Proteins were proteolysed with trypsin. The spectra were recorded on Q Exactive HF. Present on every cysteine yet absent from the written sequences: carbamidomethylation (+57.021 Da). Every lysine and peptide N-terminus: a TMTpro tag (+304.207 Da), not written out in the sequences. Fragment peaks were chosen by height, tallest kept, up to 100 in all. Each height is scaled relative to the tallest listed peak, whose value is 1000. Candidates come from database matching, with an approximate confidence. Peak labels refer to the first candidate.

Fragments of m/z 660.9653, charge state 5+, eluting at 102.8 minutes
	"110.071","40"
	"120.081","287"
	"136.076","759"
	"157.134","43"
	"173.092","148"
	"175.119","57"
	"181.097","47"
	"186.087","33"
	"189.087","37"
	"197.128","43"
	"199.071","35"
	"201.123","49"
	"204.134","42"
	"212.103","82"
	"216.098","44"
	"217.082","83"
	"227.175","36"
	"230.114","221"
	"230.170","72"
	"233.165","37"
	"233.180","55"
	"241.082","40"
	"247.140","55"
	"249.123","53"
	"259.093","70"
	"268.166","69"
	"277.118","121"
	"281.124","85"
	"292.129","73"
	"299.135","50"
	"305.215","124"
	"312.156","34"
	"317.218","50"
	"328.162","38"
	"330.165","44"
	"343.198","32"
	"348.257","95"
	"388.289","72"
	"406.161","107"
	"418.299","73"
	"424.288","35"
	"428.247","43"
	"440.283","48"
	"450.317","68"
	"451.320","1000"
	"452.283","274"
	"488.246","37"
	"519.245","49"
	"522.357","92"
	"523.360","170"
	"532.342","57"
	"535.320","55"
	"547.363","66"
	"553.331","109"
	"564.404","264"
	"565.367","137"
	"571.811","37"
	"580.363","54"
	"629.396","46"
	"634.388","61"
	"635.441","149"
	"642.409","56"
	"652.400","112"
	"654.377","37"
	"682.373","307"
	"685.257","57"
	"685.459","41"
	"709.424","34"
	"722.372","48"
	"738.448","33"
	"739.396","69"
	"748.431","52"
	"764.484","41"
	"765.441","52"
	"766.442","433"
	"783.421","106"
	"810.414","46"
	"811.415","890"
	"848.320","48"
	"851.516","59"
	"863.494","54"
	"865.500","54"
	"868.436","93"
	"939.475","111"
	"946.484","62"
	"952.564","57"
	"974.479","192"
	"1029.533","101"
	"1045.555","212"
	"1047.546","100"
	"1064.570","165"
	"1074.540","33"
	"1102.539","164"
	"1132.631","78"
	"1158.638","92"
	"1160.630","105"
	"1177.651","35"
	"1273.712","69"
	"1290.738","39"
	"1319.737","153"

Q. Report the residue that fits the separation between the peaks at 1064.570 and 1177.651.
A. Taking the difference yields 113.081, in agreement with leucine or isoleucine (L/I), residue mass 113.084.

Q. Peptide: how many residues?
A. 26 residues in total.

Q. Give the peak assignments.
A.
| m/z | ion |
|---|---|
| 120.081 | Imm-F |
| 281.124 | SNP-H2O internal |
| 299.135 | SNP internal |
| 305.215 | whole tag |
| 343.198 | AVTA internal |
| 424.288 | a_1+ |
| 428.247 | NSII internal |
| 451.320 | y_1+ |
| 452.283 | b_1+ |
| 564.404 | y_2+ |
| 565.367 | b_2+ |
| 634.388 | b_3-H2O+ |
| 635.441 | y_3+ |
| 652.400 | b_3+ |
| 738.448 | a_4+ |
| 748.431 | b_4-H2O+ |
| 764.484 | y_4+ |
| 766.442 | b_4+ |
| 851.516 | y_5+ |
| 863.494 | b_5+ |
| 952.564 | y_6+ |
| 1047.546 | b_7-NH3+ |
| 1064.570 | b_7+ |
| 1160.630 | b_8-NH3+ |
| 1177.651 | b_8+ |
| 1273.712 | b_9-NH3+ |
| 1290.738 | b_9+ |

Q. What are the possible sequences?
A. FISNPNSIILAVTAANTDMATSEALK (confidence 99%)

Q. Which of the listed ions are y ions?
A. y1, y2, y3, y4, y5 and y6.

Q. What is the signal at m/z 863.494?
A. m/z 863.494 is b_5+: the first 5 residues (FISNP), charge 1+.

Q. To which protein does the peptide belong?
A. Dynamin-1-like protein (Dnm1l, O35303), residues 186 to 211.